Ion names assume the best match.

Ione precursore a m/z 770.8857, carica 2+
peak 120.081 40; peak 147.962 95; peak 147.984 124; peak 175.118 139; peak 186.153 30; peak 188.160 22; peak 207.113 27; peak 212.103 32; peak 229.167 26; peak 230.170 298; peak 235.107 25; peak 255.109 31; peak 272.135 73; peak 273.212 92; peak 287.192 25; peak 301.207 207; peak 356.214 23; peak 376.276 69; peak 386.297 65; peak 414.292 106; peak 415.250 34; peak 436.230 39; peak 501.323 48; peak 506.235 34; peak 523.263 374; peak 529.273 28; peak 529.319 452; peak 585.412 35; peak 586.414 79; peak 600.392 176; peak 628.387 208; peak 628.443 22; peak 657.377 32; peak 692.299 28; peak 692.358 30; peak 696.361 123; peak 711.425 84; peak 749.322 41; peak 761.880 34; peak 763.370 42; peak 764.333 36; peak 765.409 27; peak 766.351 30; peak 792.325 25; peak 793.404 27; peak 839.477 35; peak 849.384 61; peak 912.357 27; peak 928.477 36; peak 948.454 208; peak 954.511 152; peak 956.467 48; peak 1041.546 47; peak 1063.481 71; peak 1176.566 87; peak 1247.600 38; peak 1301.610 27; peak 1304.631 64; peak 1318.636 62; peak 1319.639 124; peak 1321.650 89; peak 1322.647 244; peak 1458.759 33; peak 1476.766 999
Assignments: y1 +R = 175.118, y3 +FN = 436.230, y4 +S = 523.263, y6 +QD = 766.351, b1 +(+229.16)-A = 301.207, b2 +L = 414.292, b3 +D = 529.319, b4 +V = 628.387, y2-17 = 272.135, y4-17 = 506.235, y6-17 = 749.322, y7-64 = 849.384, y8-64 = 948.454, y9-64 = 1063.481, y10-64 = 1176.566, b5-64 = 711.425, b6-64 = 839.477, b7-64 = 954.511, b8-64 = 1041.546, a1 = 273.212, a2 = 386.297, a3 = 501.323, a4 = 600.392, precursor-18^2 = 761.880, immonium F = 120.081, cleaved tag = 230.170
Candidates:
#1 (+229.16)-ALDVM(+15.99)QDSFNR, 99%
Molecular formula: C62[13C]4H106N17[15N]O22S | Error: +0.9 ppm | Intensity explained: 53% | Backbone bonds with an ion: 8 of 10 | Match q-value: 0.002

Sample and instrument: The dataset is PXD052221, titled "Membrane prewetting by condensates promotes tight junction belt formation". Biological source: Canis lupus familiaris. Sample details: strain: MDCK-II. The proteins were cleaved with trypsin. The mass spectrometer used for acquisition was Orbitrap Fusion Lumos.